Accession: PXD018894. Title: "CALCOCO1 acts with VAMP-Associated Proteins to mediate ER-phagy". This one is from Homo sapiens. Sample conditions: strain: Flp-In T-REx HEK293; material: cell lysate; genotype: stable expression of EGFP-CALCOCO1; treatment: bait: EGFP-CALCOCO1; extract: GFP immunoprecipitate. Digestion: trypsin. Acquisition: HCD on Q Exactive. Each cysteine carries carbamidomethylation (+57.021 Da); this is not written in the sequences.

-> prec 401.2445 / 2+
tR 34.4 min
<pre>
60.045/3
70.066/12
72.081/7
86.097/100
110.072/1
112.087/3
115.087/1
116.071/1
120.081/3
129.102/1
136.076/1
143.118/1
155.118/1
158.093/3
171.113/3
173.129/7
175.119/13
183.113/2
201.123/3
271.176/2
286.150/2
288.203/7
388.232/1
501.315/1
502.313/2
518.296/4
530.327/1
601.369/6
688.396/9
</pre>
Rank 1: LSAEILR, 90%
Calculated mass: 800.4756 Da
Share of listed intensity explained: 79%
Neutral mass: 800.474 Da
Order not fixed by the main ion series: E4-I5
Ions assigned: 175.119 y1, 288.203 y2, 530.327 y4, 601.369 y5, 688.396 y6, 201.123 b2, 158.093 y1-NH3, 271.176 y2-NH3, 183.113 b2-H2O, 173.129 a2, 60.045 immonium S, 86.097 immonium L/I, 112.087 immonium R-NH3